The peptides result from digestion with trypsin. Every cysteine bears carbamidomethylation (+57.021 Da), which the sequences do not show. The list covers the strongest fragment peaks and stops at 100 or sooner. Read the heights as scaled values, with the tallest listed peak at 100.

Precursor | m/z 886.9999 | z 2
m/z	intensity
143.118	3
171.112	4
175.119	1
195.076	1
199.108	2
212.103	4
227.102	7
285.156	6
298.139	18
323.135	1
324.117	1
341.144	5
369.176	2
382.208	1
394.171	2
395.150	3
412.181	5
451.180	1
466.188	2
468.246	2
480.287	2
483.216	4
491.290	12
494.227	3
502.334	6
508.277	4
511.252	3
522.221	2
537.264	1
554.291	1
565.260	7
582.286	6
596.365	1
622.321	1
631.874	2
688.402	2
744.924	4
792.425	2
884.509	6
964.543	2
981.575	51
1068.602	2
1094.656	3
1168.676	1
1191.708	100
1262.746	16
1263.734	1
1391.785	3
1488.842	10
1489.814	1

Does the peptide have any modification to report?
No, none.

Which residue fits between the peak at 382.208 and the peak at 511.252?
Peak-to-peak difference 129.044; matches glutamate (E), residue mass 129.043.

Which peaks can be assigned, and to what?
a2 143.118 | b2 171.112 | y1 175.119 | internal-PE-CO 199.108 | internal-NP 212.103 | internal-PE 227.102 | b3 285.156 | internal-PEA 298.139 | internal-NPE-H2O 323.135 | internal-NPE 341.144 | b4 382.208 | internal-NPEA 412.181 | y9(2+) 491.290 | b5-NH3 494.227 | y4 502.334 | internal-PEAPL 508.277 | b5 511.252 | a6 554.291 | b6-NH3 565.260 | b6 582.286 | y12(2+) 631.874 | y6 688.402 | y14(2+) 744.924 | b8 792.425 | y9-NH3 964.543 | y9 981.575 | y10 1094.656 | y11 1191.708 | y12 1262.746 | y13 1391.785 | y14 1488.842

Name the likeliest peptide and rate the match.
1) AVNPEAPLPPVADILTR - 0.99

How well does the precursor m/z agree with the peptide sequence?
The expected m/z is 886.9989, making the error +1.1 ppm.

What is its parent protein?
ATP-dependent DNA helicase II subunit 2 (SMACR_00164, A0A8S8ZHS4), residues 517 to 533.